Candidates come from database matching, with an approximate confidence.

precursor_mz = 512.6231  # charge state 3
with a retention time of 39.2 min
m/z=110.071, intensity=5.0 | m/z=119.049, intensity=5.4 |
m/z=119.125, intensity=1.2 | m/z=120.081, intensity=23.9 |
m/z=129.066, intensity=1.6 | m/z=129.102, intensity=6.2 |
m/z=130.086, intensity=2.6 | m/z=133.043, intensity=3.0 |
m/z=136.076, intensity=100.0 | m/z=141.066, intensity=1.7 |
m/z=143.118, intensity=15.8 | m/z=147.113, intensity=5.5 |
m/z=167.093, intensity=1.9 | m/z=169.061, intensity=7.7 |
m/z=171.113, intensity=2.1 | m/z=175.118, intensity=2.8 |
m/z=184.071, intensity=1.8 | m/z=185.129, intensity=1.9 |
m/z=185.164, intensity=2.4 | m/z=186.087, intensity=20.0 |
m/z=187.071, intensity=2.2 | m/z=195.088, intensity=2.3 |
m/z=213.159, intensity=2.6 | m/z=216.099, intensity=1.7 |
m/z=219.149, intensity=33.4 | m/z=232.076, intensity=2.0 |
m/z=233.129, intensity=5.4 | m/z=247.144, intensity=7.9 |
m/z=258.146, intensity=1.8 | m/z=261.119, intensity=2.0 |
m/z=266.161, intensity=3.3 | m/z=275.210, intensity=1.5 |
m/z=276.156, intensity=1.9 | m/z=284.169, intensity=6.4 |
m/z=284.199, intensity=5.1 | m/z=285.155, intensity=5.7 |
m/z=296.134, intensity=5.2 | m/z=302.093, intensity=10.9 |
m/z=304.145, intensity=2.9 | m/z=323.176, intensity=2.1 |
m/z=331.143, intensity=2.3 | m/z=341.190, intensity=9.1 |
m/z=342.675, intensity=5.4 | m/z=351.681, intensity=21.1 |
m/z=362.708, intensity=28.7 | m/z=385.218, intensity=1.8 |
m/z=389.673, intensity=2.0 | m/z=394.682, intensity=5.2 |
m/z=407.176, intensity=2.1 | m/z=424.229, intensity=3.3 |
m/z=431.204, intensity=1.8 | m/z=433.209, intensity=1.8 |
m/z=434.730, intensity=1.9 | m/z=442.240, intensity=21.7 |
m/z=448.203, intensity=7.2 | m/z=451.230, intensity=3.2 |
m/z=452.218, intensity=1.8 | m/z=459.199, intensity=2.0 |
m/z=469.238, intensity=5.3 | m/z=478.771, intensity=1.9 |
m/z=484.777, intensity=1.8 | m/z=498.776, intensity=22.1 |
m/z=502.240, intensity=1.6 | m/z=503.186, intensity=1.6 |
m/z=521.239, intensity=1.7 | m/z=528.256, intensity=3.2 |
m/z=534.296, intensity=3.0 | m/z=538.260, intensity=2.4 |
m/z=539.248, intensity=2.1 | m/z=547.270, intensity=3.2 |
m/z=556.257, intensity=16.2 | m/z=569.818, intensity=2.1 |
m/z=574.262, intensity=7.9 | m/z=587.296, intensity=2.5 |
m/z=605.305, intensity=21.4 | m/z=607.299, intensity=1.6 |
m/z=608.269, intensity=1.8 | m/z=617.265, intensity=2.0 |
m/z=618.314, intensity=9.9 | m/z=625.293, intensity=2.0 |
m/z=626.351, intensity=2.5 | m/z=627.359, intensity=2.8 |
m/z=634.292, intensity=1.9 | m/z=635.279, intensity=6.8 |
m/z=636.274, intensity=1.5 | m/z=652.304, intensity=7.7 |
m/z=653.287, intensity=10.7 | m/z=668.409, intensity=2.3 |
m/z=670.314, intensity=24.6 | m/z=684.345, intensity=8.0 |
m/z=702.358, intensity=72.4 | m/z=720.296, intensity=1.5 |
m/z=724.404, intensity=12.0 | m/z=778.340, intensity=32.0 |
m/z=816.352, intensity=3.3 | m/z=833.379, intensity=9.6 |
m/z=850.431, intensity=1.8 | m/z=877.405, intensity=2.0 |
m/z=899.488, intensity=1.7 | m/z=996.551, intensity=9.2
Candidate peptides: {"GQVLAAPGSIETHKK": "90%"}
Modified residues: none
Elemental formula: C67H114N20O21
Precursor error: +0.5 ppm
Precursor neutral mass: 1534.847 Da
Order not fixed by the main ion series: G1-Q2, G8-H13
Identified fragments: 498.776 is y9^2; 186.087 is b2; 996.551 is y9; 169.061 is b2-NH3; 129.102 is y1-H2O; 285.155 is b3; 147.113 is y1; 110.071 is immonium H; 534.296 is y10^2; 130.086 is y1-NH3; 626.351 is y12^2; 569.818 is y11^2; 899.488 is y8; 275.210 is y2

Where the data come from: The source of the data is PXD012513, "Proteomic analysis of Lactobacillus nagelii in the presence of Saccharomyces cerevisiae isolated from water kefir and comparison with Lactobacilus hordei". Conditions of this sample: organism: Liquorilactobacillus hordei; strain: TMW 1.1822; material: whole culture cells; treatment: none (single culture); time: 10 hour; medium: water kefir medium. The protease here was trypsin. Peptides were fragmented with HCD and the spectra were recorded on Q Exactive HF.